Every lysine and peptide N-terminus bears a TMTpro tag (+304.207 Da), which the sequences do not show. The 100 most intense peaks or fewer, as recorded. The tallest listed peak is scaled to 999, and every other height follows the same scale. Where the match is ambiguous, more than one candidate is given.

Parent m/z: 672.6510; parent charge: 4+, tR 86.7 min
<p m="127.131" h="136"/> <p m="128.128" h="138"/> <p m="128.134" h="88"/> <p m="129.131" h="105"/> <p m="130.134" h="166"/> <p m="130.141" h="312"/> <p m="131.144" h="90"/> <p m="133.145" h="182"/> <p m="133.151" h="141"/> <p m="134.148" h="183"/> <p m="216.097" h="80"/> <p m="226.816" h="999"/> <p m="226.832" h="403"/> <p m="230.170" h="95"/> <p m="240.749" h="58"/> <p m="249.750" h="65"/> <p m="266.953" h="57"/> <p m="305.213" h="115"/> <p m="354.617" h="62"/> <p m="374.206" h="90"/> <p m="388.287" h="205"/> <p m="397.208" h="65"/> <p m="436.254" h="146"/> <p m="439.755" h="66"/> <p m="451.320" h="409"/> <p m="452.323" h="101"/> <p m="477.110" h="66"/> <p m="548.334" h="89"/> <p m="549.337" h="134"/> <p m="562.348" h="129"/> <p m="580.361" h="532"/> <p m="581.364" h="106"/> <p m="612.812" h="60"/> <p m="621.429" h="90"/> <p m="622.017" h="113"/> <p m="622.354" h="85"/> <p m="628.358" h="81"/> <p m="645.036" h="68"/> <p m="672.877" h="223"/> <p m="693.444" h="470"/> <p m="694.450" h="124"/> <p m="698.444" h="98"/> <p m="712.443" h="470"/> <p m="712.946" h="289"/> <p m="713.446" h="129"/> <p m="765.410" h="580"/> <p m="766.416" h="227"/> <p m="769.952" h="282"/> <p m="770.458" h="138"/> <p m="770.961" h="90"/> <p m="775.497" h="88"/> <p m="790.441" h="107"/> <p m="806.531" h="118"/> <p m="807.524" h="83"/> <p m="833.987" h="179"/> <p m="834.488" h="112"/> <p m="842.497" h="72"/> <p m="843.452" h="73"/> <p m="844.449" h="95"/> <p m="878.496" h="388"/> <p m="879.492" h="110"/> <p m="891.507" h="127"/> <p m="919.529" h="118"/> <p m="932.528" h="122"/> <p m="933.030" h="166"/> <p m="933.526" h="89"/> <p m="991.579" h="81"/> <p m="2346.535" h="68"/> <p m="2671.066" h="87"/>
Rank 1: MITDLLKDQNTLLEK
Assignment confidence: 99%
Also possible: none close
Mass error: -0.4 ppm
Cleavages seen: 12 of 14
Organism: Bdellovibrio bacteriovorus
Measured neutral mass: 2686.575 Da
Residues the ladder does not order: T3-D4, N10-T11
Explained peaks: 127.131: reporter ion | 128.128: reporter ion | 128.134: reporter ion | 129.131: reporter ion | 130.134: reporter ion | 130.141: reporter ion | 131.144: reporter ion | 133.145: reporter ion | 133.151: reporter ion | 134.148: reporter ion | 216.097: int(NT) | 305.213: intact tag | 436.254: b1+ | 451.320: y1+ | 452.323: y1+ isotope | 548.334: int(KD) | 549.337: b2+ | 562.348: y2-H2O+ | 580.361: y2+ | 581.364: y2+ isotope | 693.444: y3+ | 694.450: y3+ isotope | 712.443: b7++ | 712.946: b7++ isotope | 713.446: b7++ 2nd isotope | 765.410: b4+ | 766.416: b4+ isotope | 769.952: b8++ | 770.458: b8++ isotope | 770.961: b8++ 2nd isotope | 790.441: int(KDQN) | 806.531: y4+ | 833.987: b9++ | 834.488: b9++ isotope | 878.496: b5+ | 879.492: b5+ isotope | 932.528: b11-H2O++ | 933.030: b11-H2O++ isotope | 933.526: b11-H2O++ 2nd isotope | 991.579: b6+

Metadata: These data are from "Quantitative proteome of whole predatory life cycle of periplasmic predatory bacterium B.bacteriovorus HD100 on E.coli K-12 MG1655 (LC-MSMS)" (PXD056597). Derived from Bdellovibrio bacteriovorus HD100. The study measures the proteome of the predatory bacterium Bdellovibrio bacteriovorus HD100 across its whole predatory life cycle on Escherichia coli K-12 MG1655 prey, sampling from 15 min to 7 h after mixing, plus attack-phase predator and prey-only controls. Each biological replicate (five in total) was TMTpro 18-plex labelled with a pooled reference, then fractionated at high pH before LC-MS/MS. For digestion, trypsin was used. The spectra were recorded on Orbitrap Fusion Lumos.